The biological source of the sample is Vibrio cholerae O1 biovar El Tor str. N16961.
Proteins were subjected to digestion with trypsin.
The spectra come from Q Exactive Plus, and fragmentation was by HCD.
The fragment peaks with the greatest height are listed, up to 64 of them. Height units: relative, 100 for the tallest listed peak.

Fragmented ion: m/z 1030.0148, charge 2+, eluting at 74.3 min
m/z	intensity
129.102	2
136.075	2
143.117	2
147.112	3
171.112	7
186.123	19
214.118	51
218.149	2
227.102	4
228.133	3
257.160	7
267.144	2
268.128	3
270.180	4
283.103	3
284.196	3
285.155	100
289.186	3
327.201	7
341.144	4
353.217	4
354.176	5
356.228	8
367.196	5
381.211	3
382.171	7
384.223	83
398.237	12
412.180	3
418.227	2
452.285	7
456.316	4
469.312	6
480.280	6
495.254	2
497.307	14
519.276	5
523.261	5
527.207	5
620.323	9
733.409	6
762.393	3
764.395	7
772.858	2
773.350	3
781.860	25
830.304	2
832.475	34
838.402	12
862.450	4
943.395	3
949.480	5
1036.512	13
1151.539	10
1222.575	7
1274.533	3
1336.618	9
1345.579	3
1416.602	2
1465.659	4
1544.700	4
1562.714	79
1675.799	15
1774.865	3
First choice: NVAVLPENADSSELTTEAAK
How sure: almost certain
Alternative assignments: n/a
Modifications: none
Molecular formula: C86H143N23O35
Theoretical neutral mass: 2058.0117 Da
Mass error: +1.6 ppm
Matched intensity: 82%
Cleavages seen: 18 of 19
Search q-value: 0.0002
From protein: Protein HflC (hflC, Q9KV08)
Location: 145-164
Precursor neutral mass: 2058.015 Da
Order taken from the database: N1-V2
Ion assignments: b3+ 285.16, b4+ 384.22, y15+ 1562.71, b2+ 214.12, y15++ 781.86, a2+ 186.12, y16+ 1675.80, b5+ 497.31, y10+ 1036.51, y16++ 838.40, y11+ 1151.54, y13+ 1336.62, y6+ 620.32, a4+ 356.23, a3+ 257.16, internal VA 171.11, y12+ 1222.58, a5+ 469.31, b5-NH3+ 480.28, y7+ 733.41, internal PENAD 527.21, y9+ 949.48, b4-NH3+ 367.20, y5+ 519.28, internal PE 227.10, internal PEN 341.14, y15-H2O+ 1544.70, internal VAV 270.18, y14+ 1465.66, y8+ 862.45, y3+ 289.19, internal AVL 284.20, y15-NH3++ 773.35, b3-NH3+ 268.13, internal PENA 412.18, y17+ 1774.87, y1+ 147.11, y15-H2O++ 772.86, y1-H2O+ 129.10, internal VA-CO 143.12, y2+ 218.15, y4+ 418.23, b3-H2O+ 267.14